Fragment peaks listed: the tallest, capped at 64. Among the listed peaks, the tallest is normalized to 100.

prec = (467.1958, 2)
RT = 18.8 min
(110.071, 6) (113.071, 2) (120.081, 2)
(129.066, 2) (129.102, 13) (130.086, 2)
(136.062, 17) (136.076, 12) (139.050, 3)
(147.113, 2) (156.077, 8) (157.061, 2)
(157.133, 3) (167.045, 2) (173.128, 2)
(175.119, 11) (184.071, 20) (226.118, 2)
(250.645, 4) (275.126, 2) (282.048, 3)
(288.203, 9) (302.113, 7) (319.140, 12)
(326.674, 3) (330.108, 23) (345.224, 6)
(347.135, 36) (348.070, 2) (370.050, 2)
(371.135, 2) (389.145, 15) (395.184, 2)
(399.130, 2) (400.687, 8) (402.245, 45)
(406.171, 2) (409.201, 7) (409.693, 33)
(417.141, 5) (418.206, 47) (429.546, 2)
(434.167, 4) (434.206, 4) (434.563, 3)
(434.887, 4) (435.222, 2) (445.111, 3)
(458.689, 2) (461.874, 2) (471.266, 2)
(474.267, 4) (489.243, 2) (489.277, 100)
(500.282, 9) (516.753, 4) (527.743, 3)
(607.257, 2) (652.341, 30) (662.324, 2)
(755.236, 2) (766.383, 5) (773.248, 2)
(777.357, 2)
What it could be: {"S[Phospho]NYSGGIR": "secure, 99%"}
PTMs: phosphorylation on S1
Formula: C35H57N12O16P
Theoretical neutral mass: 932.3753 Da
Neutral mass: 932.377 Da
Order taken from the database: none
What each peak is: {"y1": 175.119, "y2": 288.203, "y3": 345.224, "y4": 402.245, "y5": 489.277, "y6": 652.341, "y6++": 326.674, "y7": 766.383, "b2": 282.048, "b3": 445.111, "y5-H2O": 471.266, "b2-H3PO4": 184.071, "b3-H3PO4": 347.135, "b4-H3PO4": 434.167, "precursor-H3PO4++": 418.206, "Imm-Y": 136.076}

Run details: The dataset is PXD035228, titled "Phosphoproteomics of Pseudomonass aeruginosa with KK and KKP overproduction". The material is from Pseudomonas aeruginosa PAO1. Experimental condition: strain: PAO1; genotype: overexpression of pfkA-pfkB-pfpC (KKP) from pHERD20T; treatment: L-arabinose induction; medium: LB with ampicillin. The digest was prepared with trypsin. Note that the data were acquired on Q Exactive HF with HCD fragmentation.